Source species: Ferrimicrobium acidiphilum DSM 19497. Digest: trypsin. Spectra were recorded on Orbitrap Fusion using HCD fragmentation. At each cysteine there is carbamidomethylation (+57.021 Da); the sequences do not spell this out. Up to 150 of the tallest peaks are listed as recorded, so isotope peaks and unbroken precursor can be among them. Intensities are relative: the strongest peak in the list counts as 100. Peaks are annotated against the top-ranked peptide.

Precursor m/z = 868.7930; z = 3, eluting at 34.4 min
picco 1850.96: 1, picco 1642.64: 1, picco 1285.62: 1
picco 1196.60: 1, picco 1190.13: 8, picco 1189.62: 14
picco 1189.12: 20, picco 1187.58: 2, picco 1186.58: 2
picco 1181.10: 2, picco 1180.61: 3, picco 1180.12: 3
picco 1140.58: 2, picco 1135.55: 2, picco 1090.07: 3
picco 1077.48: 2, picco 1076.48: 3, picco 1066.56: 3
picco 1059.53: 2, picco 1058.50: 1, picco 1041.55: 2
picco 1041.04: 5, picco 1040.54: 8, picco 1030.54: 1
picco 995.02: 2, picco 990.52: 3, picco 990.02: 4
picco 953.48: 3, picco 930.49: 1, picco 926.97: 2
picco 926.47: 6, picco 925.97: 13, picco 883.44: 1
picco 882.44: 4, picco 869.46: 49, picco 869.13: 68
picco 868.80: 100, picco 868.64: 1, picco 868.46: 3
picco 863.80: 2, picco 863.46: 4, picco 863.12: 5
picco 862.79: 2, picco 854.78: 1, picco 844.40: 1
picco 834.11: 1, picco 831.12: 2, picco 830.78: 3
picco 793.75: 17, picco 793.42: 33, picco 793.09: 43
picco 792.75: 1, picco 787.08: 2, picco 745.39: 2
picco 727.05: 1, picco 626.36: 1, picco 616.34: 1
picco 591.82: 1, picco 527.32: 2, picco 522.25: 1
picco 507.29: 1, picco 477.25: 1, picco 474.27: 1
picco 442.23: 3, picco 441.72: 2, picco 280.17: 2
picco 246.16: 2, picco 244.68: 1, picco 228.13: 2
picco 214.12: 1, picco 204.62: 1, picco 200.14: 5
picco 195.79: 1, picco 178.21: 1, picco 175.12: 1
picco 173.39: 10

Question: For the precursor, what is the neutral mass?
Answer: 2603.357 Da, where the mass equals 3 times (m/z − 1.00728).

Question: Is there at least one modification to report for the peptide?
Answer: Yes. To report: deamidation on Q18.

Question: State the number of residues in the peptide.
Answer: A total of 24 residues.

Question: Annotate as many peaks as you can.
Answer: 175.12 = y1+, 246.16 = y2+, 474.27 = y4+, 616.34 = y6+, 745.39 = y7+, 882.44 = y8+, 441.72 = y8++, 953.48 = y9+, 477.25 = y9++, 1066.56 = y10+, 925.97 = y17++, 990.02 = y18++, 1040.54 = y19++, 1090.07 = y20++, 1189.12 = y22++, 793.09 = y22+++, 830.78 = y23+++, 228.13 = b2+, 930.49 = b17++, 995.02 = b18++, 1030.54 = b19++, 1180.12 = b22++, 507.29 = b5-H2O+, 200.14 = a2+, 862.79 = precursor-H2O+++, 863.12 = precursor-NH3+++, 868.80 = precursor+++, 527.32 = PTVTK internal, 793.42 = y22+++ iso1, 793.75 = y22+++ iso2, 831.12 = y23+++ iso1, 863.46 = precursor-NH3+++ iso1, 863.80 = precursor-NH3+++ iso2, 869.13 = precursor+++ iso1, 869.46 = precursor+++ iso2, 883.44 = y8+ iso1, 926.47 = y17++ iso1, 926.97 = y17++ iso2, 990.52 = y18++ iso1, 1041.04 = y19++ iso1, 1041.55 = y19++ iso2, 1180.61 = b22++ iso1, 1181.10 = b22++ iso2, 1189.62 = y22++ iso1, 1190.13 = y22++ iso2

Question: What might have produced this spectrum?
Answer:
* NLPTVTKPTSQLEELAHQ[Deamidated]AAVEAR | 99%